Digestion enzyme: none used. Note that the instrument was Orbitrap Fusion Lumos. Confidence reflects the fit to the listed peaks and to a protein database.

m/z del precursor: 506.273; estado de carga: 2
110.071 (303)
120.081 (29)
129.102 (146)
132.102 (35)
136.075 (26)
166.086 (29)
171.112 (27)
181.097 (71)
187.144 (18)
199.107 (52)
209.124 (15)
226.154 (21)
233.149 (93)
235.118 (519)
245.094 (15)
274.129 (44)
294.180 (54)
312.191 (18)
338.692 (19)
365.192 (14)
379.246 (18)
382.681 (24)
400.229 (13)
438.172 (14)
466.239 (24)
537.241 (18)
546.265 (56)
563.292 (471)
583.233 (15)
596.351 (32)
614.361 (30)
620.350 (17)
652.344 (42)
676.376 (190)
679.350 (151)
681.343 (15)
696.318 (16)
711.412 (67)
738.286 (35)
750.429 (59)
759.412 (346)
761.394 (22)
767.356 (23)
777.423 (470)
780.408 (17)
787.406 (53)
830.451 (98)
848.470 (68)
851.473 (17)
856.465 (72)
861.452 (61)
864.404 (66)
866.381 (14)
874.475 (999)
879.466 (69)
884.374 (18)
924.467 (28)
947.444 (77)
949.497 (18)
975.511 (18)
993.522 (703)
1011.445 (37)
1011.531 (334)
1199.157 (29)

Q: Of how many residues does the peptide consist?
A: Residue count: 9.

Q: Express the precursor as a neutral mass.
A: 1010.531 Da, found by subtracting 1.00728 from the m/z and multiplying the difference by 2.

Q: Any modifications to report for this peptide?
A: None.

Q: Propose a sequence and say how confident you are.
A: HPTLPAGRY
Match confidence: 0.99
Alternatives: none close

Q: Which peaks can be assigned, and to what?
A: 110.071: immonium H | 136.075: immonium Y | 171.112: int(PT-CO) | 181.097: int(PT-H2O) | 199.107: int(PT) | 235.118: b2 | 294.180: int(PTL-H2O) | 312.191: int(PTL) | 338.692: y6++ | 466.239: y4 | 546.265: y5-NH3 | 563.292: y5 | 676.376: y6 | 759.412: y7-H2O | 777.423: y7 | 856.465: y8-H2O | 874.475: y8 | 1011.531: prec

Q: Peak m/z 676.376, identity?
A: m/z 676.376 is labelled y6, which refers to the last 6 residues (LPAGRY), charge 1+.

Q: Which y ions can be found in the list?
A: y4, y5, y6, y7 and y8.